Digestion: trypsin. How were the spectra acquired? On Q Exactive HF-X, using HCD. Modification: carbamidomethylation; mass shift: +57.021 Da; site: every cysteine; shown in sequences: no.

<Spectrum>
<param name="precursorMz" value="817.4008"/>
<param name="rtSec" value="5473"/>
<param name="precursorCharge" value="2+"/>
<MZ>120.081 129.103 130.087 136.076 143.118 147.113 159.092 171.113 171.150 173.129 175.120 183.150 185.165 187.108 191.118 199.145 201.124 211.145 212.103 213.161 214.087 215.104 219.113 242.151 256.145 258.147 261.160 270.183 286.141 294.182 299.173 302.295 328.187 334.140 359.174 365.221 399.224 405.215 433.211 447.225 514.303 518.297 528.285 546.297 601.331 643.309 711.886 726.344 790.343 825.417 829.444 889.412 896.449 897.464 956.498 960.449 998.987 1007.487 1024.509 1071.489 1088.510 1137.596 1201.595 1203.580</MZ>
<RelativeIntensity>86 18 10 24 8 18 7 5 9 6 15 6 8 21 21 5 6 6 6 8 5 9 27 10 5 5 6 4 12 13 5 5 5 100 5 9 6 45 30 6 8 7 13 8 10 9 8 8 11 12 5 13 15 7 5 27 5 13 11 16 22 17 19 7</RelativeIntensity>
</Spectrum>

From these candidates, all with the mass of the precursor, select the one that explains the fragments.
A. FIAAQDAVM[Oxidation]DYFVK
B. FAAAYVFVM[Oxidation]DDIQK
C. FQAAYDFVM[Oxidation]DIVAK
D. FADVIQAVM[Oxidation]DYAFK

Option D, FADVIQAVM[Oxidation]DYAFK. Number of matched b and y ions: 2 for A, 2 for B, 1 for C and 14 for D.

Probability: 0.99
Assignments: 147.113 y(1), 294.182 y(2), 365.221 y(3), 528.285 y(4), 643.309 y(5), 790.343 y(6), 889.412 y(7), 960.449 y(8), 1088.510 y(9), 1201.595 y(10), 219.113 b(2), 334.140 b(3), 433.211 b(4), 546.297 b(5), 129.103 y(1)-H2O, 130.087 y(1)-NH3, 726.344 y(6)-CH4SO, 825.417 y(7)-CH4SO, 896.449 y(8)-CH4SO, 1024.509 y(9)-CH4SO, 1071.489 y(9)-NH3, 1137.596 y(10)-CH4SO, 191.118 a(2), 405.215 a(4), 518.297 a(5), 143.118 int(AV-CO), 171.113 int(AV), 185.165 int(VI-CO), 187.108 int(DV-CO), 213.161 int(VI), 215.104 int(DV), 242.151 int(IQ), 286.141 int(ADV), 299.173 int(QAV), 328.187 int(DVI), 399.224 int(ADVI), 120.081 Imm-F, 136.076 Imm-Y